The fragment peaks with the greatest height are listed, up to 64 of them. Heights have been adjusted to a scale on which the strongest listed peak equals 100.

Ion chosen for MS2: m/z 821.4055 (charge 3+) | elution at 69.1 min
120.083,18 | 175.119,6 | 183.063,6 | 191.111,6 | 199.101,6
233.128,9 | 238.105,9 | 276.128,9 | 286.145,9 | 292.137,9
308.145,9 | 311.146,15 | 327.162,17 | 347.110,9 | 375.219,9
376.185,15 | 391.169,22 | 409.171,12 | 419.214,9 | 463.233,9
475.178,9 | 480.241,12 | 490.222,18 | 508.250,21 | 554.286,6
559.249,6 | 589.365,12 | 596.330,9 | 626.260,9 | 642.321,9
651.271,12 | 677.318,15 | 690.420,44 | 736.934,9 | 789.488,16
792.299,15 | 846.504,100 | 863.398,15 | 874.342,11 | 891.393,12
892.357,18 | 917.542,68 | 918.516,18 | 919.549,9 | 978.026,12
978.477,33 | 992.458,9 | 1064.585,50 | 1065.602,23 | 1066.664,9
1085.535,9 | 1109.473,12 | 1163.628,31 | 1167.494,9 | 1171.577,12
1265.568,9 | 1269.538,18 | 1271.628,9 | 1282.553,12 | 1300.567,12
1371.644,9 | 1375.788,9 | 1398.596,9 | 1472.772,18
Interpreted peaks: 846.50 -> y8, 917.54 -> y9, 690.42 -> y6, 391.17 -> b4-H2O, 508.25 -> b5, 120.08 -> immonium F, 490.22 -> b5-H2O, 789.49 -> y7, 409.17 -> b4, 589.37 -> y5, 1398.60 -> b12, 475.18 -> int. QC[Carbamidomethyl]W, 175.12 -> y1
Proposed sequence: TGYSVPYGQC[Carbamidomethyl]WVFAGVTTTVLR
Posterior probability: 90%
Other candidates: none
PTMs: carbamidomethylation on C10; Formula: C113H168N28O32S; Theoretical neutral mass: 2461.2100 Da; Precursor mass error: -6.2 ppm; Bond coverage: 9 of 21; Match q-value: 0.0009; Stretches of unproven order: T1-S4, P6-V12, T18-L21

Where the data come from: The sample was digested using trypsin.